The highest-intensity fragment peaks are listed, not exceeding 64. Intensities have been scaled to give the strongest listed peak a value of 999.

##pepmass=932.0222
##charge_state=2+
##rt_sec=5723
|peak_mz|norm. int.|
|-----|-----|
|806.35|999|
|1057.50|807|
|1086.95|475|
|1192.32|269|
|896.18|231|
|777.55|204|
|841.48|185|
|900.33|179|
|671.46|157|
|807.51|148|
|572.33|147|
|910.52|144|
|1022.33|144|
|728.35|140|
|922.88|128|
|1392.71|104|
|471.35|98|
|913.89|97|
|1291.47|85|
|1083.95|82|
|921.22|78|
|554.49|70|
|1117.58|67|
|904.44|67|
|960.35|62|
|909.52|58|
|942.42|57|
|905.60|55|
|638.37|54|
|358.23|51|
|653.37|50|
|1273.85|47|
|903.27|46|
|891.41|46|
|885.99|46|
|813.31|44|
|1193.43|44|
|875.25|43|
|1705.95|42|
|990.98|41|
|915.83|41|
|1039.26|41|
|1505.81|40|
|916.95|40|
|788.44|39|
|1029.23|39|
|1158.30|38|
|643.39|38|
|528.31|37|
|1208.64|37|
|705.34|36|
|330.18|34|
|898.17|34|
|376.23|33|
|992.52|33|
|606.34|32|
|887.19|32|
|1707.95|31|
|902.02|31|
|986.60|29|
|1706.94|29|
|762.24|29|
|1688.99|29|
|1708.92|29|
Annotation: 330.18 (a2), 358.23 (b2), 471.35 (b3), 572.33 (b4), 606.34 (y6), 643.39 (a5), 653.37 (b5-H2O), 671.46 (b5), 705.34 (y7), 728.35 (b6), 788.44 (y8-H2O), 806.35 (y8), 807.51 (y8 isotope), 813.31 (a7), 841.48 (b7), 903.27 (y9-H2O), 904.44 (y9-NH3), 922.88 (precursor-H2O++), 942.42 (b8), 1022.33 (y10), 1057.50 (b9), 1117.58 (y11-H2O), 1192.32 (y12), 1193.43 (y12 isotope), 1291.47 (y13), 1392.71 (y14), 1505.81 (y15), 1688.99 (b16)
Best hit: [+229.1629]-GALTVGITN[+0.9840]TVGSSISR, probability 99%
Modified residues: a TMT 6/10/11-plex tag on the N-terminus and deamidation on N9
Formula: C76[13C]4H140N21[15N]O28
Monoisotopic mass: 1862.0312 Da
Precursor error: -0.7 ppm
Backbone bonds with an ion: 11 of 16
Species: Homo sapiens
Stretches of unproven order: G1-A2, G12-S16

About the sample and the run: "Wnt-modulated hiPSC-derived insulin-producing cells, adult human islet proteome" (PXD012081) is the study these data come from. The sample was obtained from Homo sapiens. Sample conditions: run type: fraction series; material: hiPSC-derived pancreatic endocrine cells and adult pancreatic islets (mixed in TMT pool); extract: basic pH reversed-phase peptide fraction. Protein cleavage by trypsin. Tandem mass spectra were obtained on Orbitrap Fusion by means of CID fragmentation. Fragments were measured at unit resolution, so match them within 0.5 m/z.